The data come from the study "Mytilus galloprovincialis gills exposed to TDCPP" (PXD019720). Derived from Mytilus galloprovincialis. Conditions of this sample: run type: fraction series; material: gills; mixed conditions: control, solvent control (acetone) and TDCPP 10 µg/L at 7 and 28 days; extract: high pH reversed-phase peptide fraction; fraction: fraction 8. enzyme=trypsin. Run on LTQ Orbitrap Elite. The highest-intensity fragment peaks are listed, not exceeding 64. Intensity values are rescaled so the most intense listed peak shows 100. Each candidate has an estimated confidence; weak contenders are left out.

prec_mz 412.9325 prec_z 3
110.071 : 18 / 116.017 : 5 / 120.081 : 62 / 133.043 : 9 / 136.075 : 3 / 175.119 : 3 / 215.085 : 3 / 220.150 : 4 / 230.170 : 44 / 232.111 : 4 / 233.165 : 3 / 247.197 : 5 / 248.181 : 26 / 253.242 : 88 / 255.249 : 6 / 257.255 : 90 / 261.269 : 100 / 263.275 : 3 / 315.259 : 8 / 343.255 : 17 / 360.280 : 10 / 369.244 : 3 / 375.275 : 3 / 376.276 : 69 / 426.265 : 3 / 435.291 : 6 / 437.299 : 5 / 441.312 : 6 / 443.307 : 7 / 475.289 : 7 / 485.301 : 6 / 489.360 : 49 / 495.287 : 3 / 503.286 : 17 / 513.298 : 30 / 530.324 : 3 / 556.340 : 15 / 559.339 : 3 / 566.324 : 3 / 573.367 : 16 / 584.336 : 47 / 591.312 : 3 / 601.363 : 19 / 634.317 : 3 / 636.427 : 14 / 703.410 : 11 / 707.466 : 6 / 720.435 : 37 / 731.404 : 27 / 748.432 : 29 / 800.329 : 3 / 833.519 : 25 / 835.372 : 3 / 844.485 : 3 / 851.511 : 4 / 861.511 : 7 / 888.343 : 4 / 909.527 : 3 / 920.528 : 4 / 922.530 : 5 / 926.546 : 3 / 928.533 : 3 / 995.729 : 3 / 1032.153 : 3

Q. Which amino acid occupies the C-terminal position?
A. It is lysine (K).

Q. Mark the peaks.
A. 120.081 [imm F]; 230.170 [tag ion]; 376.276 [y1]; 426.265 [y6++]; 489.360 [y2]; 513.298 [b3-NH3]; 530.324 [b3]; 573.367 [a4]; 584.336 [b4-NH3]; 601.363 [b4]; 636.427 [y3]; 707.466 [y4]; 720.435 [a5]; 731.404 [b5-NH3]; 748.432 [b5]; 833.519 [a6]; 844.485 [b6-NH3]; 851.511 [y6]; 861.511 [b6]

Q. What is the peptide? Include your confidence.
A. {"(tmt)-RGSAFIK(tmt)": "almost certain"}

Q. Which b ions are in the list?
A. b3, b4, b5 and b6.

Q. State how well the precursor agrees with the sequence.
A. theoretical_mz=412.9325; error=+0.1 ppm.